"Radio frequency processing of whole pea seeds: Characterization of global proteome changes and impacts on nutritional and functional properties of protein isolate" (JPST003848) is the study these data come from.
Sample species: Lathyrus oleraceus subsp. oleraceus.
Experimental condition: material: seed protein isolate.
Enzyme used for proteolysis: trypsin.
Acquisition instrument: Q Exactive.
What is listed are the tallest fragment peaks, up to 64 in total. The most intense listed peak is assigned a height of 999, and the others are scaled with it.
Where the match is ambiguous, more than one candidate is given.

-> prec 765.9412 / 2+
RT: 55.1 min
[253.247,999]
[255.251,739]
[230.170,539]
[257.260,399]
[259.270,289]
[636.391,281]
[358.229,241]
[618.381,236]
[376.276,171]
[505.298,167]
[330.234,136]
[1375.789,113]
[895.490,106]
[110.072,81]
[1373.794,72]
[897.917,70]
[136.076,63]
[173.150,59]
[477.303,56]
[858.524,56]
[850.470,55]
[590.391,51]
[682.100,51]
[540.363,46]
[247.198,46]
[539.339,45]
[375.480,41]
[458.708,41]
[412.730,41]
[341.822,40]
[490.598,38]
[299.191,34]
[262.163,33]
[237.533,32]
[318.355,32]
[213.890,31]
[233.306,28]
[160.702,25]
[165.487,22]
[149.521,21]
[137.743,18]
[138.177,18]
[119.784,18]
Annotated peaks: 136.08 = immonium Y, 230.17 = whole tag, 330.23 = a1, 358.23 = b1, 376.28 = y1, 477.30 = a2, 505.30 = b2, 539.34 = y2, 590.39 = a3, 618.38 = b3, 636.39 = y3, 895.49 = b5
Sequence: [+229.1629]-QFLYNPYK[+229.1629] [almost certain, 99%]
PTMs: a TMT 6/10/11-plex tag on the N-terminus and a TMT 6/10/11-plex tag on K8
Formula: C69[13C]8H113N13[15N]2O17
Intensity explained: 37%
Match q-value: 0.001
Protein's organism: Pisum sativum
Measured neutral mass: 1529.868 Da
Order taken from the database: Y4-N5